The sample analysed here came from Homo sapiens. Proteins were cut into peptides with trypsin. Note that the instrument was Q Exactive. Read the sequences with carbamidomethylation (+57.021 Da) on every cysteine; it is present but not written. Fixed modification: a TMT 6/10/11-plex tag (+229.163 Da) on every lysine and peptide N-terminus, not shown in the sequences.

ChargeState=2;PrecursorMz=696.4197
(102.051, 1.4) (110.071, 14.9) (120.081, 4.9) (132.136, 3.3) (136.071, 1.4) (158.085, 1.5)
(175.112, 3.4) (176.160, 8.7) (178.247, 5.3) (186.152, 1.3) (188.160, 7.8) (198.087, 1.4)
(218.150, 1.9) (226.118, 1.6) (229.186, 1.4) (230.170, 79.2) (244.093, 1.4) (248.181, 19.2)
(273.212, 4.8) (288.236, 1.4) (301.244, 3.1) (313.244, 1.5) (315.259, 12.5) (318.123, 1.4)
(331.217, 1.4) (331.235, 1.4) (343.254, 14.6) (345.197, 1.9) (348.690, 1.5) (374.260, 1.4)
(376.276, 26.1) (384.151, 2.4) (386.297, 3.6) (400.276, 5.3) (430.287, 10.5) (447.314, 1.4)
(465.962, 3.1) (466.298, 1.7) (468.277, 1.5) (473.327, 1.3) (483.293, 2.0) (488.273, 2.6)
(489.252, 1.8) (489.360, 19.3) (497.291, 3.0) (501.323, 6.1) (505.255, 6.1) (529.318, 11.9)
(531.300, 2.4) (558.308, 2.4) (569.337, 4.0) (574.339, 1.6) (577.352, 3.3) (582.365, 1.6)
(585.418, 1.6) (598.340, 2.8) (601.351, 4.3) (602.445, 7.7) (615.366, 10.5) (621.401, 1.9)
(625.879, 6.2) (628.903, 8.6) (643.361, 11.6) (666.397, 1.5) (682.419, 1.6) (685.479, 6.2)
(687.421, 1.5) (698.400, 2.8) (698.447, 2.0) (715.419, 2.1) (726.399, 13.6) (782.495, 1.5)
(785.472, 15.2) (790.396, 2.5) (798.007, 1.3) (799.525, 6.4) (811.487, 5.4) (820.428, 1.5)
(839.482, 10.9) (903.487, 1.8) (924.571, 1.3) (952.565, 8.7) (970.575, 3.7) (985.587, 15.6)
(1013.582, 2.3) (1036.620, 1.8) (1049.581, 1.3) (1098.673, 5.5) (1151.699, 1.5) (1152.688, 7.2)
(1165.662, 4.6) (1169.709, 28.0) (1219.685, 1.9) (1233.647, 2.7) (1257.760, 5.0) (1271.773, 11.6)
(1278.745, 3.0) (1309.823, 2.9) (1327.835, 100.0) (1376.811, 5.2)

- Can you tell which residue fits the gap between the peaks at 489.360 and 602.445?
  Difference 113.085, in line with leucine or isoleucine (L/I) (residue mass 113.084).

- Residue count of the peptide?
  It contains 8 residues.

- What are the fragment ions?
  376.276 y1+ | 489.360 y2+ | 602.445 y3+ | 1049.581 y7+ | 343.254 b1+ | 400.276 b2+ | 529.318 b3+ | 643.361 b4+ | 790.396 b5+ | 903.487 b6+ | 585.418 y3-NH3+ | 685.479 y4-CH4SO+ | 799.525 y5-CH4SO+ | 488.273 y6-NH3++ | 985.587 y7-CH4SO+ | 726.399 b5-CH4SO+ | 839.482 b6-CH4SO+ | 952.565 b7-CH4SO+ | 315.259 a1+ | 501.323 a3+ | 615.366 a4+ | 687.421 p-H2O++ | 230.170 intact tag

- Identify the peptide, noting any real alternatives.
  LGENM(ox)ILK 99%

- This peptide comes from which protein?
  Elongation factor Ts, mitochondrial (TSFM, P43897), residues 193 to 200.

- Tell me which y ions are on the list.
  y1, y2, y3 and y7.

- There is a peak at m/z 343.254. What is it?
  The ion observed at m/z 343.254 is b1+. It represents the first residue (L), charge 1+.